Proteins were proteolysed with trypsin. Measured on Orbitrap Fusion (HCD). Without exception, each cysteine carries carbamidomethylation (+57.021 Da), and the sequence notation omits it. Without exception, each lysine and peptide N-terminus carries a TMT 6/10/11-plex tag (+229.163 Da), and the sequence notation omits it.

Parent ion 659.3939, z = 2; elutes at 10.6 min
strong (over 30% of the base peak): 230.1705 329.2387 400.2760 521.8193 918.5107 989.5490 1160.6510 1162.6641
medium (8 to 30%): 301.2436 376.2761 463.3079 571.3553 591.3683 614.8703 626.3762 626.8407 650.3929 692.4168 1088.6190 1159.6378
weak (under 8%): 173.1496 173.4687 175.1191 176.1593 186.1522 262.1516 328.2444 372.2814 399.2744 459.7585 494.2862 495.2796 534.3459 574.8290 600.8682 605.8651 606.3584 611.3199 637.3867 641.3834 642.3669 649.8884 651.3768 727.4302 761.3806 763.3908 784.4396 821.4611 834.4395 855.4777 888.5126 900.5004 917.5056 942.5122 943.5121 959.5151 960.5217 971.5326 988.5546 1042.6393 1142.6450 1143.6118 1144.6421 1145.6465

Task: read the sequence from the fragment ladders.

Neutral mass 1316.773 Da (precursor m/z 659.3939, 2+).

y ladder (C-terminus first), start = water + proton (19.018):
y1 376.2761: +357.2583 = K(+229.16)
y2 463.3079: +87.0318 = S
y3 534.3459: +71.0380 = A
y4 591.3683: +57.0224 = G
y5 692.4168: +101.0485 = T
y6 821.4611: +129.0443 = E
y7 918.5107: +97.0496 = P
y8 989.5490: +71.0383 = A
Difference between MH+ and the last y ion: 328.23 = V with the terminal +229.16

The b series is read from the N-terminus and starts from a proton (1.007):
b1 329.2387: +328.2314 = V with the terminal +229.16
b2 400.2760: +71.0373 = A
b4 626.3762: +226.1002 = a gap consistent with E + P
b6 784.4396: +158.0634 = a gap consistent with A + S, or G + T
b7 855.4777: +71.0381 = A
b8 942.5122: +87.0345 = S
Last b ion to MH+ minus water: 357.26 = K(+229.16)

Sequence matched: VAPETGASK (theoretical mass 1316.771 Da).

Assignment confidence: 0.99
Fragment ions: intact tag 230.17, a1 301.24, b1 329.24, a2 372.28, y1 376.28, b2 400.28, y7(2+) 459.76, y2 463.31, y8(2+) 495.28, y3 534.35, y4 591.37, b4 626.38, prec-18(2+) 650.39, y5 692.42, b6 784.44, y6 821.46, b7 855.48, y7-18 900.50, y7 918.51, b8 942.51, b8 isotope 943.51, y8-18 971.53, y8 989.55